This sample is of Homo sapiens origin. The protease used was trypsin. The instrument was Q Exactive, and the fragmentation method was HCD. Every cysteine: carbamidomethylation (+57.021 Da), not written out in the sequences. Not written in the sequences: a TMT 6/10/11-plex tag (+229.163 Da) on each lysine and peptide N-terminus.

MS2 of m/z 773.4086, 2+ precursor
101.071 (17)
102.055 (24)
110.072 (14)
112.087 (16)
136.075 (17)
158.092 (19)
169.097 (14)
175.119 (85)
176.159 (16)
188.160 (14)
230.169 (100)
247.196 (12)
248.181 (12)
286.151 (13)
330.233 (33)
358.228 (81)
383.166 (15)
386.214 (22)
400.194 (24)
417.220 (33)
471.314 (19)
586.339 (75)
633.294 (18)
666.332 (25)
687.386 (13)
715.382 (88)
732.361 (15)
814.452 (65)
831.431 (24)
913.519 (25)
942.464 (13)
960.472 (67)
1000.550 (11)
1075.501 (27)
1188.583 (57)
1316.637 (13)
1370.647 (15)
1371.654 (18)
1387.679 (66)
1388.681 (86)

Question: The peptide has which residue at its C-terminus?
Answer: R (arginine).

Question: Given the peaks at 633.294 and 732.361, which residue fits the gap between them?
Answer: Spacing 99.067 -> valine (V), residue mass 99.068.

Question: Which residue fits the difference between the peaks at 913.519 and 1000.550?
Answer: The two peaks differ by 87.031; this matches serine (S), residue mass 87.032.

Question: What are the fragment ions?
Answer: intact tag (230.169), b4+ (715.382), y1+ (175.119), b1+ (358.228), b3+ (586.339), y8+ (960.472), b5+ (814.452), y10+ (1188.583), a1+ (330.233), y3+ (417.220), y9+ (1075.501), b6+ (913.519), y3-NH3+ (400.194), y7+ (831.431), immonium E (102.055), b2+ (471.314), y1-NH3+ (158.092), y5+ (633.294), immonium Q (101.071), immonium R-NH3 (112.087), y6+ (732.361), a4+ (687.386), y2-NH3+ (286.151), y8-H2O+ (942.464), b7+ (1000.550)

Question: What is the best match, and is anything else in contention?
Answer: QLDEVVSENQR [0.99]

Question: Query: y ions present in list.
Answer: y1, y3, y5, y6, y7, y8, y9 and y10.

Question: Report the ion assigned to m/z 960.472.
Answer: The signal at m/z 960.472 corresponds to y8+, namely the last 8 residues (EVVSENQR), charge 1+.

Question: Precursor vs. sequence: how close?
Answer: By calculation the m/z is 773.4071, which means an error of +1.9 ppm.